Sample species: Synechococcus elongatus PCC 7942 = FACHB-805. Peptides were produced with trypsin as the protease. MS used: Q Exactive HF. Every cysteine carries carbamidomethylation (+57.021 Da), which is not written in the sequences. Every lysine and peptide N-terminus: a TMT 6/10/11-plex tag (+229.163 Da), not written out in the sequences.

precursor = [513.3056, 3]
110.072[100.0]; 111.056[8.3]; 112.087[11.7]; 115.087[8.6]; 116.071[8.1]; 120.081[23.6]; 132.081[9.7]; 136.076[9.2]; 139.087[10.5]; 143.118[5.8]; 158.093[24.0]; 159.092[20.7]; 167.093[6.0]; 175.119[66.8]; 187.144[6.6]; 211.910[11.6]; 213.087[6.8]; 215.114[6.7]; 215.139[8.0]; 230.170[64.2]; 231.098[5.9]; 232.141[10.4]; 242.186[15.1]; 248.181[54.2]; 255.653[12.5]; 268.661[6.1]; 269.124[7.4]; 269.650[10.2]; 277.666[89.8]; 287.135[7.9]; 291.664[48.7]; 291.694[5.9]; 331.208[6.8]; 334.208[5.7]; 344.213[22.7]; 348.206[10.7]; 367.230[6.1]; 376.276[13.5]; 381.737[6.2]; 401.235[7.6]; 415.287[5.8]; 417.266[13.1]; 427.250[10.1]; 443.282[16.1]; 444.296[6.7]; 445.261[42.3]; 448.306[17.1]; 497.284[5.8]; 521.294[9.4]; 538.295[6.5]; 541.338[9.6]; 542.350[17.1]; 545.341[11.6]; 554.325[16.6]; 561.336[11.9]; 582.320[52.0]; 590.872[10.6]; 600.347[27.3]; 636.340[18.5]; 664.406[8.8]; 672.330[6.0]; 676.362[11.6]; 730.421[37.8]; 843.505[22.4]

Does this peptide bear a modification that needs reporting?
None.

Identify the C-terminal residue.
R, arginine.

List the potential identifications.
NTHLLGQTLVGR (very strong)

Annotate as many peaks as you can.
y1 = 175.12, y2 = 232.14, y3 = 331.21, y4 = 444.30, y5 = 545.34, y7 = 730.42, y8 = 843.51, b1 = 344.21, b2 = 445.26, b3 = 582.32, b3²⁺ = 291.66, b4²⁺ = 348.21, b7²⁺ = 497.28, y1-NH3 = 158.09, y2-NH3 = 215.11, b2-H2O = 427.25, a2 = 417.27, a3 = 554.33, internal-TL-CO = 187.14, internal-TL = 215.14, internal-GQT-H2O = 269.12, internal-GQT = 287.14, immonium H = 110.07, immonium R-NH3 = 112.09, cleaved tag = 230.17

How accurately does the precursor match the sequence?
m/z (calc) = 513.3052; error = +0.7 ppm.

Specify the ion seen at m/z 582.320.
m/z 582.320 is due to b3, that is, the first 3 residues (NTH), charge 1+.